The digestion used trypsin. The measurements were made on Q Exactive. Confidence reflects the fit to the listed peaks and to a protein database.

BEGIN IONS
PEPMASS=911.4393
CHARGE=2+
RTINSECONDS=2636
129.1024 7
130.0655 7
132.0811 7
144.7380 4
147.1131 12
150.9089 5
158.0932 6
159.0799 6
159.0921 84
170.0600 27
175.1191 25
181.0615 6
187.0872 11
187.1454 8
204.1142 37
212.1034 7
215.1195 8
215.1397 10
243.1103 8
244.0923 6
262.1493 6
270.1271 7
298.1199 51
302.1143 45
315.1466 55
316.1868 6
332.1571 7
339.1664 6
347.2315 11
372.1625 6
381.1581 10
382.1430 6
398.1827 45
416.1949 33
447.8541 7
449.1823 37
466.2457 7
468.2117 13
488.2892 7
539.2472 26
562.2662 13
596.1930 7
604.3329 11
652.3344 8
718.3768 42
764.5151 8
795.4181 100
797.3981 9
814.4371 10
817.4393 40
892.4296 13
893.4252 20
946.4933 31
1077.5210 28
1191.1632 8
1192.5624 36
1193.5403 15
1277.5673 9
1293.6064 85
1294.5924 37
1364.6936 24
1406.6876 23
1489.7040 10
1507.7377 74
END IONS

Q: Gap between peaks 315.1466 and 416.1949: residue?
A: The gap amounts to 101.0483; the matching residue is threonine (T) at residue mass 101.0477.

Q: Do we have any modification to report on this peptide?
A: Modifications to report: none.

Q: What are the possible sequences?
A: WQTITDMEVNQESIK 0.99

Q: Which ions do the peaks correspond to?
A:
129.1024 y1-H2O
147.1131 y1
159.0921 imm(W)
187.1454 internal TI-CO
215.1397 internal TI
243.1103 internal NQ
298.1199 b2-NH3
315.1466 b2
316.1868 internal TIT
347.2315 y3
398.1827 b3-H2O
416.1949 b3
604.3329 y5
718.3768 y6
817.4393 y7
946.4933 y8
1077.5210 y9
1192.5624 y10
1293.6064 y11
1406.6876 y12
1507.7377 y13

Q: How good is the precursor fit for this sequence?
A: The theoretical m/z is 911.4380, which gives an error of +1.4 ppm.

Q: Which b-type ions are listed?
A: b2 and b3.